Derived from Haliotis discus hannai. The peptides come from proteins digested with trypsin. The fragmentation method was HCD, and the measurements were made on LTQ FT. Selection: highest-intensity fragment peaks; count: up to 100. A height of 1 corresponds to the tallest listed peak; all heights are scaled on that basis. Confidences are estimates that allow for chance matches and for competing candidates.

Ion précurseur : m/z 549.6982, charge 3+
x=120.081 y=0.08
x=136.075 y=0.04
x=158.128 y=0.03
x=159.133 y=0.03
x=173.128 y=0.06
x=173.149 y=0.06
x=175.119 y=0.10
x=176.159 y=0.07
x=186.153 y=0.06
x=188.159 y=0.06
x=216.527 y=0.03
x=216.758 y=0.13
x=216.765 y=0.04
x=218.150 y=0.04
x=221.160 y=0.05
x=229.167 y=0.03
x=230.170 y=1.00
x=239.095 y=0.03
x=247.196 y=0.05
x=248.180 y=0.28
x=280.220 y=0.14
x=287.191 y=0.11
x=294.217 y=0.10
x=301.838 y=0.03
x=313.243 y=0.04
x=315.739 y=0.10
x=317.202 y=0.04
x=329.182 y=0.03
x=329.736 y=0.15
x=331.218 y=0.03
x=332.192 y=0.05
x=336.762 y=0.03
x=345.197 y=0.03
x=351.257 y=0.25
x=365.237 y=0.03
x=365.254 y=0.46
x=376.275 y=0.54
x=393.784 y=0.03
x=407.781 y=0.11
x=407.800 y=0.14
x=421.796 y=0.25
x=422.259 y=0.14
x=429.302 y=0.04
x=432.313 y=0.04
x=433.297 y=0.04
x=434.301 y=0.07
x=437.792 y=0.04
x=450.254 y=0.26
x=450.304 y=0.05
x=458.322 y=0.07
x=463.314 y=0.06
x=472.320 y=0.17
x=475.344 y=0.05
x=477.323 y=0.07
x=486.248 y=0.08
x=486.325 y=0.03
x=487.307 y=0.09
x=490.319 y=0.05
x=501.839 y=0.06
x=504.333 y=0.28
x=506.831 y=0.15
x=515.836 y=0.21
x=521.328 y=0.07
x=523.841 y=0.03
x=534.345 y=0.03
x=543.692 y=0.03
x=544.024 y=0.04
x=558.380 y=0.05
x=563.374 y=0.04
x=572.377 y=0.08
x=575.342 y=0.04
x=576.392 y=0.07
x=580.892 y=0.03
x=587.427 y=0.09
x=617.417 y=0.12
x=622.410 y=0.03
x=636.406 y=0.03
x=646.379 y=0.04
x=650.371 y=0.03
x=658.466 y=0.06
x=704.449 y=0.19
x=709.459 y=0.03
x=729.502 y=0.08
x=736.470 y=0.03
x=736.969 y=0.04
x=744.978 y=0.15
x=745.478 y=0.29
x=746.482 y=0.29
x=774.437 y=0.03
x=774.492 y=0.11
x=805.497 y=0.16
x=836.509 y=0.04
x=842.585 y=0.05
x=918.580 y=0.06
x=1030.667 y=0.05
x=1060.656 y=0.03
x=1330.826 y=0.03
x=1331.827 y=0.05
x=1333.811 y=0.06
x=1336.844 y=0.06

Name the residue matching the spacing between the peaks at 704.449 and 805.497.
The peaks are 101.048 apart, matching threonine (T) with residue mass 101.048.

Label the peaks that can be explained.
376.275,y1 +K(tmt)
504.333,y2 +Q
617.417,y3 +L
704.449,y4 +S
805.497,y5 +T
918.580,y6 +L
1060.656,y8 +AA
587.427,b1 +(tmt)-K(tmt)
294.217,b1^2+
658.466,b2 +A
329.736,b2^2+
729.502,b3 +A
365.254,b3^2+
842.585,b4 +L
421.796,b4^2+
472.320,b5^2+ +T
1030.667,b6 +S
515.836,b6^2+
572.377,b7^2+ +L
636.406,b8^2+ +Q
486.325,y2-H2O
487.307,y2-NH3
463.314,b5-H2O^2+
506.831,b6-H2O^2+
563.374,b7-H2O^2+
543.692,parent-H2O^3+
544.024,parent-NH3^3+
329.182,SLQ internal
230.170,whole tag

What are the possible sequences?
(tmt)-K(tmt)AALTSLQK(tmt) (confidence 99%)

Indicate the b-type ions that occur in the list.
b1, b2, b3, b4, b5, b6, b7 and b8.

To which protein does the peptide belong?
Hemocyanin type 1 (A0A7R6RYX0), residues 2119 to 2127.

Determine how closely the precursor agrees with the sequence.
+1.7 ppm, based on a calculated m/z of 549.6973.